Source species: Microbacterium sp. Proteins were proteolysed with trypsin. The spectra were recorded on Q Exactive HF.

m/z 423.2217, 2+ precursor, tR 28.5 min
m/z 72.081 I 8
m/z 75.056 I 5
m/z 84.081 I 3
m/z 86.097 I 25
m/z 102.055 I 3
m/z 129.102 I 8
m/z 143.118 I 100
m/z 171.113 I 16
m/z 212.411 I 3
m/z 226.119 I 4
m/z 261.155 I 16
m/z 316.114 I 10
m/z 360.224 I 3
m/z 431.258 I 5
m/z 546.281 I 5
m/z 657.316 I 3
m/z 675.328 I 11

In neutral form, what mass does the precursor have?
The m/z less the proton mass (1.00728), all multiplied by 2, is 844.429 Da.

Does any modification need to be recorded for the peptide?
No reportable modification.

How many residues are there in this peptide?
Length: 8 residues.

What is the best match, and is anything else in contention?
GIEDAVNK (99%)

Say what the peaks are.
72.081 -> Imm-V; 84.081 -> Imm-K-NH3; 86.097 -> Imm-L/I; 102.055 -> Imm-E; 129.102 -> y1-H2O; 143.118 -> a2; 171.113 -> b2; 261.155 -> y2; 316.114 -> int. EDA; 360.224 -> y3; 431.258 -> y4; 546.281 -> y5; 657.316 -> y6-H2O; 675.328 -> y6

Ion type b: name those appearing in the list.
b2.

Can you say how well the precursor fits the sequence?
The deviation from the calculated m/z of 423.2218 is -0.2 ppm.

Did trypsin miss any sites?
No missed sites.

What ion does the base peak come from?
The peak at m/z 143.118 is assigned to a2, which represents the first 2 residues (GI), charge 1+, minus CO.